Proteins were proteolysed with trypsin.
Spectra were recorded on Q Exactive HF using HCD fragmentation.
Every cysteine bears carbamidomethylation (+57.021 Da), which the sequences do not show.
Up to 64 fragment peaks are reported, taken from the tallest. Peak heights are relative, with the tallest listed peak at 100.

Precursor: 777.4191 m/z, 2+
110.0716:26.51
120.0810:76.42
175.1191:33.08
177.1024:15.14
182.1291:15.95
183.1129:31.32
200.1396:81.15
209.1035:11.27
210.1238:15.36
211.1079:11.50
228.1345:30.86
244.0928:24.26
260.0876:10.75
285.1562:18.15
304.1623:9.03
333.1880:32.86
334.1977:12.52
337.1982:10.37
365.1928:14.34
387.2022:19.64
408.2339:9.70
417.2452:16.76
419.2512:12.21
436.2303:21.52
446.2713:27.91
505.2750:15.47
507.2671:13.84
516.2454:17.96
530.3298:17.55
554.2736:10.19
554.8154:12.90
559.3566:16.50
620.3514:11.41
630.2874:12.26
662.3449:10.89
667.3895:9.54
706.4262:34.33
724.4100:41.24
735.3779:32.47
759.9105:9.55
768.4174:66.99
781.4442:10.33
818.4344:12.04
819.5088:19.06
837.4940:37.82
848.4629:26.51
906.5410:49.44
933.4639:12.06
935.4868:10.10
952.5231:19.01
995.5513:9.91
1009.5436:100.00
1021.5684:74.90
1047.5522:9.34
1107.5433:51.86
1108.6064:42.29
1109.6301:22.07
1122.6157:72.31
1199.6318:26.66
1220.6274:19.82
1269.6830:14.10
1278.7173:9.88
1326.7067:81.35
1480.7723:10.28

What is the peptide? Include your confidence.
1. QVGFTN[Deamidated]SIFIIGTR | 0.99

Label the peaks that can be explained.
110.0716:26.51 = n/a
120.0810:76.42 = F immonium
175.1191:33.08 = y1
177.1024:15.14 = n/a
182.1291:15.95 = n/a
183.1129:31.32 = n/a
200.1396:81.15 = a2
209.1035:11.27 = n/a
210.1238:15.36 = b2-H2O
211.1079:11.50 = b2-NH3
228.1345:30.86 = b2
244.0928:24.26 = n/a
260.0876:10.75 = n/a
285.1562:18.15 = b3
304.1623:9.03 = n/a
333.1880:32.86 = y3
334.1977:12.52 = n/a
337.1982:10.37 = n/a
365.1928:14.34 = n/a
387.2022:19.64 = n/a
408.2339:9.70 = n/a
417.2452:16.76 = n/a
419.2512:12.21 = n/a
436.2303:21.52 = n/a
446.2713:27.91 = y4
505.2750:15.47 = n/a
507.2671:13.84 = n/a
516.2454:17.96 = b5-NH3
530.3298:17.55 = n/a
554.2736:10.19 = n/a
554.8154:12.90 = n/a
559.3566:16.50 = y5
620.3514:11.41 = n/a
630.2874:12.26 = b6-H2O
662.3449:10.89 = n/a
667.3895:9.54 = n/a
706.4262:34.33 = y6
724.4100:41.24 = n/a
735.3779:32.47 = n/a
759.9105:9.55 = n/a
768.4174:66.99 = precursor-H2O++
781.4442:10.33 = n/a
818.4344:12.04 = n/a
819.5088:19.06 = y7
837.4940:37.82 = n/a
848.4629:26.51 = n/a
906.5410:49.44 = y8
933.4639:12.06 = n/a
935.4868:10.10 = n/a
952.5231:19.01 = n/a
995.5513:9.91 = n/a
1009.5436:100.00 = n/a
1021.5684:74.90 = y9
1047.5522:9.34 = n/a
1107.5433:51.86 = n/a
1108.6064:42.29 = n/a
1109.6301:22.07 = n/a
1122.6157:72.31 = y10
1199.6318:26.66 = n/a
1220.6274:19.82 = n/a
1269.6830:14.10 = y11
1278.7173:9.88 = n/a
1326.7067:81.35 = y12
1480.7723:10.28 = n/a

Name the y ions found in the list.
y1, y3, y4, y5, y6, y7, y8, y9, y10, y11 and y12.

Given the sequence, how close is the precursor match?
Using the theoretical m/z of 777.4197, one obtains an error of -0.8 ppm.